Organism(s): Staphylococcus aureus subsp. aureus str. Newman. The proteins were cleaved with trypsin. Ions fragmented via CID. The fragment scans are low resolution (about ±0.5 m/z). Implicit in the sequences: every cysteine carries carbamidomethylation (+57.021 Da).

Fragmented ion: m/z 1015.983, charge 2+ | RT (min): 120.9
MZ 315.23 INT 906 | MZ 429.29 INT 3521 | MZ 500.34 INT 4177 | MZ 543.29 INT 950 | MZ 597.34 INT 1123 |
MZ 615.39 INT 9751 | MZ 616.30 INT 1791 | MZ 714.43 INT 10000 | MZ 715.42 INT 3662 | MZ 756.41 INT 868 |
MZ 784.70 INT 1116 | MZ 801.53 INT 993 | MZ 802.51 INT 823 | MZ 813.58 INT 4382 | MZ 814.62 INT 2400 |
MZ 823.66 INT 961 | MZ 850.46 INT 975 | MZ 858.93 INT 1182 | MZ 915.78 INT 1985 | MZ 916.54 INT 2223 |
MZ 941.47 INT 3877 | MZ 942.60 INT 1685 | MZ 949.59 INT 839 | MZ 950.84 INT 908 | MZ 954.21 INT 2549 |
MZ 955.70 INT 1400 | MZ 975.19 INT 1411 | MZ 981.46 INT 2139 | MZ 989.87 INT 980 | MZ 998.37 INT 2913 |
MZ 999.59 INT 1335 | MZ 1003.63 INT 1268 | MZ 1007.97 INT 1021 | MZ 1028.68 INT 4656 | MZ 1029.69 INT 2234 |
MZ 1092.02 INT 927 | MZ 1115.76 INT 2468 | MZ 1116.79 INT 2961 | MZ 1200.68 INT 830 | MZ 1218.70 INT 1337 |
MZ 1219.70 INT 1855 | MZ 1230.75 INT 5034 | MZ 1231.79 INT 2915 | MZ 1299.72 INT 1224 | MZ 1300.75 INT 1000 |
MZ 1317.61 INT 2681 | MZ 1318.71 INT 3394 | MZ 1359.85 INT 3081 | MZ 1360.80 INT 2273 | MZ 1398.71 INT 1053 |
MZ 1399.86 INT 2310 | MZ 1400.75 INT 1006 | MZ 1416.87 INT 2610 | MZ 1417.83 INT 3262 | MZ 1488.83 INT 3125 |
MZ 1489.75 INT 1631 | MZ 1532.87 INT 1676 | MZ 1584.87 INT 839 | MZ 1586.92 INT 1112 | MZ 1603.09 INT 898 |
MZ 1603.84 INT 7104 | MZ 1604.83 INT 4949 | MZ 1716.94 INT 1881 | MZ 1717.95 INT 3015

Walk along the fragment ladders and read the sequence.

The precursor m/z of 1015.983 at charge 2+ translates to a neutral mass of 2029.951 Da.

For the y series, read from the C-terminus and start from water plus a proton (19.018):
y? 429.29: +410.27 = unidentified residues
y? 500.34: +71.05 = A
y? 615.39: +115.05 = D
y? 714.43: +99.04 = V
y? 813.58: +99.15 = V
y? 941.47: +127.89 = K/Q
y? 1028.68: +87.21 = S
y? 1115.76: +87.08 = S
y? 1230.75: +114.99 = D
y? 1359.85: +129.10 = E
y? 1488.83: +128.98 = E
y? 1603.84: +115.01 = D
y? 1716.94: +113.10 = L/I
From the last y ion to the intact peptide (MH+): 314.02 = a mass that would fit K/Q + W

b series, reading in from the N-terminus, initial value a proton (1.007):
b? 315.23: +314.22 = a mass that would fit K/Q + W
b? 543.29: +228.06 = a mass that would fit D + L/I, or E + V, or M + P, or N + N
b? 801.53: +258.24 = maybe E + E
b? 916.54: +115.01 = D
b? 1003.63: +87.09 = S
b? 1218.70: +215.07 = a mass that would fit K/Q + S, or N + T
b? 1317.61: +98.91 = V
b? 1416.87: +99.26 = V

What the steps support is <314.22>LDEEDSS(K/Q)VVDA<410.27>; they leave the rest open. Read L as L or I.

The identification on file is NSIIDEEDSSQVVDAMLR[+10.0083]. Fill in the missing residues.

- NSI: calculated 314.159, observed 314.22
- MLR[+10.0083]: calculated 410.234, observed 410.27
Calculated mass 2029.950 Da; observed 2029.951 Da.

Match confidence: 99%
Annotation: b3 315.23, y3 429.29, y4 500.34, b5 543.29, y5-H2O 597.34, y5 615.39, y5+i 616.30, y6 714.43, y6+i 715.42, b7 801.53, y7 813.58, y7+i 814.62, y15(2+) 858.93, y16(2+) 915.78, b8 916.54, y8 941.47, y8+i 942.60, b9 1003.63, y9 1028.68, y9+i 1029.69, y10 1115.76, b11-H2O 1200.68, b11 1218.70, y11 1230.75, y11+i 1231.79, b12-H2O 1299.72, b12-H2O+i 1300.75, b12 1317.61, y12 1359.85, y12+i 1360.80, b13-H2O 1398.71, b13-NH3 1399.86, b13-NH3+i 1400.75, b13 1416.87, y13 1488.83, y13+i 1489.75, b15-H2O 1584.87, y14 1603.84, y14+i 1604.83, y15 1716.94